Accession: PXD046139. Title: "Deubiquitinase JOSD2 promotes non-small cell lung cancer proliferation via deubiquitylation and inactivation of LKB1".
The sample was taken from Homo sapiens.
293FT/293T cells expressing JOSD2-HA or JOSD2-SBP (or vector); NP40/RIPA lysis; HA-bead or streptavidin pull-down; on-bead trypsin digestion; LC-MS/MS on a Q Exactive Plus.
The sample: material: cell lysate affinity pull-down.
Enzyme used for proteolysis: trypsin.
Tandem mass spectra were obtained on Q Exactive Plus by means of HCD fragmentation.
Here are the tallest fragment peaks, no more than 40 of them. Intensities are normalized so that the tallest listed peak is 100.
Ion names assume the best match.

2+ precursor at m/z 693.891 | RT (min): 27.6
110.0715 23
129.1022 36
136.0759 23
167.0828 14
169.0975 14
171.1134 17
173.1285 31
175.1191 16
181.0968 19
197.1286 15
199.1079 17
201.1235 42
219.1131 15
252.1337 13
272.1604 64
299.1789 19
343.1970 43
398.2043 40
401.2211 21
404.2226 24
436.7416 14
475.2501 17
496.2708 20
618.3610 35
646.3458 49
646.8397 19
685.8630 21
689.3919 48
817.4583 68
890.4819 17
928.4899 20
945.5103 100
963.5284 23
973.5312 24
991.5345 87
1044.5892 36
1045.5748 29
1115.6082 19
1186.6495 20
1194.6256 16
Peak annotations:
m/z 175.1191: y1
m/z 404.2226: y4
m/z 618.3610: y6
m/z 689.3919: y7
m/z 817.4583: y8
m/z 945.5103: y9
m/z 1044.5892: y10
m/z 1115.6082: y11
m/z 1186.6495: y12
m/z 201.1235: b2
m/z 272.1604: b3
m/z 343.1970: b4
m/z 928.4899: y9-NH3
m/z 173.1285: a2
m/z 171.1134: int AV
Best hit: SLAAVQQATIAASR (secure)
Mods: none | Molecular formula: C58H103N19O20 | Theoretical neutral mass: 1385.7627 Da | Bonds covered: 9 of 13 | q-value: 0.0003 | From protein: Polyhomeotic-like protein 1 (PHC1, P78364) | Position in protein: 69-82 | Organism: Homo sapiens | Neutral mass: 1385.767 Da | Cleavage: one end was not made by the enzyme | Order not fixed by the main ion series: S1-L2, T9-I10, A11-S13